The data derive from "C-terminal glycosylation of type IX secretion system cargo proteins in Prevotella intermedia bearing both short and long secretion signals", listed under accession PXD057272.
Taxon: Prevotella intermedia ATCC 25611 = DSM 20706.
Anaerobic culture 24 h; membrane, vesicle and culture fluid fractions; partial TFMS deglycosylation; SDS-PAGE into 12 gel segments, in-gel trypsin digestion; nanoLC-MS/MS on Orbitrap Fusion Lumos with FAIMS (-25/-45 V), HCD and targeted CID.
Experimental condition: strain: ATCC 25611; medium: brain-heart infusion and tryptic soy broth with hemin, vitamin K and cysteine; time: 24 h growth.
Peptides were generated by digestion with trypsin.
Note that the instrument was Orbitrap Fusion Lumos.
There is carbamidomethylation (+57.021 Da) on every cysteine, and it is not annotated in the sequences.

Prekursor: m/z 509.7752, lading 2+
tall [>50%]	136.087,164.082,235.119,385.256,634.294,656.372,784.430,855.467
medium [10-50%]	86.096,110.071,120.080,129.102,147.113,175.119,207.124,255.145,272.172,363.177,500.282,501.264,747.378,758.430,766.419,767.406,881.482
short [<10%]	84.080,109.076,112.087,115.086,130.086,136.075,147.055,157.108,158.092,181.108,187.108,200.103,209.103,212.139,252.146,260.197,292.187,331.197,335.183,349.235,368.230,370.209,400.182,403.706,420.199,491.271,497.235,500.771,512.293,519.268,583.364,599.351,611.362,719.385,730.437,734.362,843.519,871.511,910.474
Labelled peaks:
- 86.096: immonium L/I
- 110.071: immonium H
- 112.087: immonium R-NH3
- 136.087: a1
- 157.108: y1-H2O
- 158.092: y1-NH3
- 164.082: b1
- 175.119: y1
- 200.103: internal-AQ
- 207.124: a2
- 235.119: b2
- 255.145: y2-NH3
- 272.172: y2
- 335.183: a3
- 363.177: b3
- 368.230: y3-NH3
- 385.256: y3
- 400.182: internal-QGVD
- 420.199: b4
- 491.271: a5
- 500.282: y4
- 500.771: p-H2O++
- 501.264: p-NH3++
- 519.268: b5
- 599.351: y5
- 634.294: b6
- 656.372: y6
- 719.385: a7
- 747.378: b7
- 766.419: y7-H2O
- 767.406: y7-NH3
- 784.430: y7
- 855.467: y8
Peptide call: (+26)-HAQGVDIPR (confidence 0.85); or other (confidence 0.15)
Mods: an acetaldehyde adduct on the N-terminus
Monoisotopic mass: 1017.5356 Da
Mass error: +0.3 ppm
Bonds covered: 8 of 8
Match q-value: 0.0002
Measured neutral mass: 1017.536 Da
Residues whose order the peaks leave open: none